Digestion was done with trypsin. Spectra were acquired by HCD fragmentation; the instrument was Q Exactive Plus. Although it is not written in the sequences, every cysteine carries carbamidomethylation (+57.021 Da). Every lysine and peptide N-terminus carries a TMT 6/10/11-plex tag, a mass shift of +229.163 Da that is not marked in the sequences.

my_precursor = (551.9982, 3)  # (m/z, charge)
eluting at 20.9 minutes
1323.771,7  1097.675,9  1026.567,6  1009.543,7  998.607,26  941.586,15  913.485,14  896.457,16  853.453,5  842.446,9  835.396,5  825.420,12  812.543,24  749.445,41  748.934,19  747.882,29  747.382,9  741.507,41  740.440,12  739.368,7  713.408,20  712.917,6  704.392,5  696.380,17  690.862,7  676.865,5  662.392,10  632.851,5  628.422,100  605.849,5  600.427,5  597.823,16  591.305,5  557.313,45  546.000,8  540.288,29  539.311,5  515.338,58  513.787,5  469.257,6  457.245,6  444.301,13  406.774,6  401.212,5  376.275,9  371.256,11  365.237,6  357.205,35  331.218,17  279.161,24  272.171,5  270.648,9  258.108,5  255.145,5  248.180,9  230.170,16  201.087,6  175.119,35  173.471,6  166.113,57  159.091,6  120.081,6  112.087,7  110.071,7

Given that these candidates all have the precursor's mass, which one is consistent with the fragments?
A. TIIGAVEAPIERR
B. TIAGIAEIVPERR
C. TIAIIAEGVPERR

TIAIIAEGVPERR (C).

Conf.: confident, 99%
Peak annotations:
  628.422 b4
  515.338 b3
  166.113 y2^2+
  557.313 y4
  741.507 b5
  175.119 y1
  357.205 y6^2+
  540.288 y4-17
  998.607 b8
  812.543 b6
  279.161 y4^2+
  713.408 y6
  696.380 y6-17
  331.218 b1
  230.170 whole tag
  896.457 y8-17
  941.586 b7
  913.485 y8
  444.301 b2
  740.440 b12^2+
  825.420 y7-17
  662.392 y12^2+
  1097.675 b9
  270.648 y4-17^2+
  842.446 y7
  546.000 prec-18^3+
  1009.543 y9-17
  1323.771 b11
  112.087 imm. R-17
  1026.567 y9
  457.245 y8^2+
  201.087 int AE
  258.108 int AEG
  600.427 a4
  513.787 y9^2+
  605.849 y11^2+